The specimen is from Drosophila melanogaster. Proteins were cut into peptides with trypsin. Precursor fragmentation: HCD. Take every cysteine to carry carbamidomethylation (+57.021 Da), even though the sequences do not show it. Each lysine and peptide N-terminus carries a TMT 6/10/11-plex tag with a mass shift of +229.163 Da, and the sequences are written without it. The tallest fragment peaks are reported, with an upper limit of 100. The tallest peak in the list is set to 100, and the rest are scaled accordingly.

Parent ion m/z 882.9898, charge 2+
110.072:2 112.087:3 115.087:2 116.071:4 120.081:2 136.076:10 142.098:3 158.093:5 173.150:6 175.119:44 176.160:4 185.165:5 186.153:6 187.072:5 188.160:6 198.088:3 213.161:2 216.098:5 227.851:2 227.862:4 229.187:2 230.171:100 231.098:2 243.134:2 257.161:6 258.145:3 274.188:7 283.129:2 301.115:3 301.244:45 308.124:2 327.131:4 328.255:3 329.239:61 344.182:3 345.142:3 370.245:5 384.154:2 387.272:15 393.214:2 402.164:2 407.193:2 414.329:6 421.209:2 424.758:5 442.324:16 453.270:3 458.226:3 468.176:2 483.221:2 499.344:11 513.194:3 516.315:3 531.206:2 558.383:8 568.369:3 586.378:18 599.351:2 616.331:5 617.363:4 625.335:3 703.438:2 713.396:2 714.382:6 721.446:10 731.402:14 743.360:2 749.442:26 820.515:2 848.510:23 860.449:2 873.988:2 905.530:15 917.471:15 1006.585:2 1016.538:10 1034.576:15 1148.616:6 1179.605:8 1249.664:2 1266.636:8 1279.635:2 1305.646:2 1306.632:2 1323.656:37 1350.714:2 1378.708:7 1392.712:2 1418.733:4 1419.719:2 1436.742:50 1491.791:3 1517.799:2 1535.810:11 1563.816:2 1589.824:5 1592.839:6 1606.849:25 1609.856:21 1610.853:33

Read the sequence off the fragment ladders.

Taking the precursor at m/z 882.9898 with its charge of 2+, we get a neutral mass of 1763.965 Da.

y ions read from the C-terminal end; the starting point is water plus a proton (19.018):
y1 175.119: +156.101 = R
y2 274.188: +99.069 = V
y3 387.272: +113.084 = L/I
y4 516.315: +129.043 = E
y5 617.363: +101.048 = T
y6 731.402: +114.039 = N
y7 860.449: +129.047 = E
y8 917.471: +57.022 = G
y9 1016.538: +99.067 = V
y10 1179.605: +163.067 = Y
y11 1266.636: +87.031 = S
y12 1323.656: +57.020 = G
y13 1436.742: +113.086 = L/I
Mass difference, last y ion to MH+: 328.23 = V with the terminal +229.16

The b ions, taken from the N-terminus, build up from a proton (1.007):
b1 329.239: +328.232 = V with the terminal +229.16
b2 442.324: +113.085 = L/I
b3 499.344: +57.020 = G
b4 586.378: +87.034 = S
b5 749.442: +163.064 = Y
b6 848.510: +99.068 = V
b7 905.530: +57.020 = G
b8 1034.576: +129.046 = E
b9 1148.616: +114.040 = N
b10 1249.664: +101.048 = T
b11 1378.708: +129.044 = E
b12 1491.791: +113.083 = L/I
Spacing between the final b ion and MH+ minus water: 255.17 = a gap consistent with R + V

The matching sequence is VIGSYVGENTELVR, which has a calculated mass of 1763.962 Da. The steps do not tell L from I, so the letters chosen there are not shown by the ladders.

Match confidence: high, 99%
Matched peaks: intact tag 230.17, b1 329.24, y13 1436.74, a1 301.24, y1 175.12, y12 1323.66, b5 749.44, b6 848.51, b4 586.38, b2 442.32, y8 917.47, y3 387.27, b8 1034.58, b7 905.53, y6 731.40, b3 499.34, a5 721.45, y9 1016.54, immonium Y 136.08, y10 1179.61, y11 1266.64, a4 558.38, y2 274.19, b11 1378.71, a2 414.33, b9 1148.62, y6-NH3 714.38, y2-NH3 257.16, y1-NH3 158.09, internal-NT 216.10, internal-LV-CO 185.17, y3-NH3 370.25, internal-GE 187.07, y5 617.36, internal-ENT-H2O 327.13, y13-H2O 1418.73, internal-ENT 345.14, y4 516.32, internal-GEN 301.12, immonium R-NH3 112.09, internal-NT-H2O 198.09, internal-NTEL 458.23, internal-IGS 258.15, b4-H2O 568.37, internal-TEL 344.18, b12 1491.79, internal-TE 231.10, a11 1350.71, a6 820.52, internal-GSYV 407.19, internal-GSY 308.12, a8 1006.59, y12-NH3 1306.63, y13-NH3 1419.72, b10 1249.66, y12-H2O 1305.65, parent-H2O++ 873.99, internal-GENT 402.16, internal-IGSY 421.21, y7 860.45, y5-H2O 599.35, internal-EL 243.13, y6-H2O 713.40, internal-LV 213.16